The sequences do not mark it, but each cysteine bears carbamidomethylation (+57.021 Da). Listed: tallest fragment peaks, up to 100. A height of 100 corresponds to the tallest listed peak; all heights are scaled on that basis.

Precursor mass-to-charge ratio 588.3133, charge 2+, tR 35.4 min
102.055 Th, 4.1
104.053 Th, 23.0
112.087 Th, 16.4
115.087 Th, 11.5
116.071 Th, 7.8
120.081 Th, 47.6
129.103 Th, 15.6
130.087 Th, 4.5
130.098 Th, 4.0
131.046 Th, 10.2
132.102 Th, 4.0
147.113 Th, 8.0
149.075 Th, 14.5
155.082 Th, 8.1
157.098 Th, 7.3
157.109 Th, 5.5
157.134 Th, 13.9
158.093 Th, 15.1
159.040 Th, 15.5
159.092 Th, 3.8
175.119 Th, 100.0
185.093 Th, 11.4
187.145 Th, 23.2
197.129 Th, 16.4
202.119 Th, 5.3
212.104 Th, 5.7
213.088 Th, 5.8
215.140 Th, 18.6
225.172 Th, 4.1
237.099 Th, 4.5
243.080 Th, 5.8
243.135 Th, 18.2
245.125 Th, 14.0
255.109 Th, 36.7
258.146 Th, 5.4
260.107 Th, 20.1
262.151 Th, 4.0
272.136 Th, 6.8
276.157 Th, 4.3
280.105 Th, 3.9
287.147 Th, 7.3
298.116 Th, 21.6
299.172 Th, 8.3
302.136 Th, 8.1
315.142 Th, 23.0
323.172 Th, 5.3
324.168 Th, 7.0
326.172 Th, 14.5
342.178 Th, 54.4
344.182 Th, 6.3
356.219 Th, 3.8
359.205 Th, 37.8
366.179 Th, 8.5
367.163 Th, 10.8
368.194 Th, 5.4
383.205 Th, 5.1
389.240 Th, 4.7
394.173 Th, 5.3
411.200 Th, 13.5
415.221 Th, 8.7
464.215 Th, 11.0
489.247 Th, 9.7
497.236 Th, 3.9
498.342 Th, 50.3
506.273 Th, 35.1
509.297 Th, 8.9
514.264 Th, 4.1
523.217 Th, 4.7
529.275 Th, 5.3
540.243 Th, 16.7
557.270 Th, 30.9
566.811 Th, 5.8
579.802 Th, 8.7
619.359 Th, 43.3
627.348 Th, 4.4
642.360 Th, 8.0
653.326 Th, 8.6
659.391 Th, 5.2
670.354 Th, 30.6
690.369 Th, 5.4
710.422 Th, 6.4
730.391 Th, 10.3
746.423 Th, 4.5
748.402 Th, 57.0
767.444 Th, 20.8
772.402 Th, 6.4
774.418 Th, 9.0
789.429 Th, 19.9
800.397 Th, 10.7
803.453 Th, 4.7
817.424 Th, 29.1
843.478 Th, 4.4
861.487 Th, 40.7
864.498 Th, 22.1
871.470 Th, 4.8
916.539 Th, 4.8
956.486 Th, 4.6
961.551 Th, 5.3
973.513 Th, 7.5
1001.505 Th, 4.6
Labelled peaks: 175.119 is y1 | 262.151 is y2 | 359.205 is y3 | 506.273 is y4 | 619.359 is y5 | 748.402 is y6 | 861.487 is y7 | 509.297 is y8++ | 159.040 is b1 | 315.142 is b2 | 557.270 is b4 | 670.354 is b5 | 817.424 is b6 | 1001.505 is b8 | 157.109 is y1-H2O | 158.093 is y1-NH3 | 245.125 is y2-NH3 | 342.178 is y3-NH3 | 489.247 is y4-NH3 | 730.391 is y6-H2O | 843.478 is y7-H2O | 298.116 is b2-NH3 | 411.200 is b3-NH3 | 540.243 is b4-NH3 | 653.326 is b5-NH3 | 800.397 is b6-NH3 | 131.046 is a1 | 287.147 is a2 | 529.275 is a4 | 642.360 is a5 | 789.429 is a6 | 973.513 is a8 | 579.802 is p-NH3++ | 157.098 is int. PS-CO | 185.093 is int. PS | 215.140 is int. IE-CO | 243.135 is int. IE | 356.219 is int. IEI | 102.055 is Imm-E | 112.087 is Imm-R-NH3 | 120.081 is Imm-F
First choice: [Carbamyl]-DRIEIFPSR (near certain, 99%)
Modifications: carbamylation on the N-terminus | Chemical formula: C51H82N16O16 | Calculated monoisotopic mass: 1174.6095 Da | Precursor mass error: +2.2 ppm | Explained intensity: 60% | Cleavages seen: 8 of 8 | From protein: V-type proton ATPase subunit D (ATP6V1D, Q9Y5K8) | Location: 5-13 | Precursor neutral mass: 1174.612 Da | Residues whose order the peaks leave open: none

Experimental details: Organism(s): Homo sapiens. Conditions of this sample: clinical group: histologically normal; time: adult; material: monocytes; extract: basic reversed-phase peptide fractionation; method: basic reversed-phase fractionation, LTQ Orbitrap Velos; fraction: 09. The digestion used trypsin. Ion dissociation was performed by HCD.